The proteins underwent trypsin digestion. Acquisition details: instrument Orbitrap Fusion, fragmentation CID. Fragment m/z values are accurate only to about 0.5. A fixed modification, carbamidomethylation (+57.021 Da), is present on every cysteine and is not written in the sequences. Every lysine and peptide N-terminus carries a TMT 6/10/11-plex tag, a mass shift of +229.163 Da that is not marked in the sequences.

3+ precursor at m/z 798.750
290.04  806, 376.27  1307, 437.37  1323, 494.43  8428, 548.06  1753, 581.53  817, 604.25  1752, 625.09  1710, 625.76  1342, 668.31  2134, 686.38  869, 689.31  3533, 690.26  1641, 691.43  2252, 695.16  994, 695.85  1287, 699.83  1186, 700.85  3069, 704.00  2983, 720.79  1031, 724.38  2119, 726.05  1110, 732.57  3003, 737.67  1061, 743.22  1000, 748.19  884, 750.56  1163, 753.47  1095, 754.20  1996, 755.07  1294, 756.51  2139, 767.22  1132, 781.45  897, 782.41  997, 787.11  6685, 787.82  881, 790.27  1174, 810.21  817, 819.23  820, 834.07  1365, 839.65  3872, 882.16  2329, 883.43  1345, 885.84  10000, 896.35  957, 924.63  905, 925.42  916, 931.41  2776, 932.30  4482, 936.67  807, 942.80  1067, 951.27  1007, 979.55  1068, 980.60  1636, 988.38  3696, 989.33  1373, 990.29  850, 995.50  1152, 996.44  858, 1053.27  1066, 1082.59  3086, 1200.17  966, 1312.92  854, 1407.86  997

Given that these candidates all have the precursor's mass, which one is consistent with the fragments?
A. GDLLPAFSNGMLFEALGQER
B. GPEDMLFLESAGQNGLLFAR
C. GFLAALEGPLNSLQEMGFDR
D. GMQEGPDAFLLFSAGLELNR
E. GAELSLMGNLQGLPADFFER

Candidate C. Matching b and y ions: 3 for A, 1 for B, 16 for C, 5 for D and 4 for E.

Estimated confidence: 0.99
Matched peaks:
- 290.04: y2
- 625.09: y5
- 689.31: b5
- 690.26: b5 isotope
- 691.43: b12-H2O 2+
- 700.85: b12 2+
- 704.00: y12 2+
- 732.57: y13 2+
- 754.20: y6
- 882.16: y7
- 885.84: b15 2+
- 924.63: y17 2+
- 931.41: b7
- 951.27: b16 2+
- 979.55: b17 2+
- 988.38: b8
- 989.33: b8 isotope
- 995.50: y8
- 996.44: y8 isotope
- 1053.27: b18 2+
- 1082.59: y9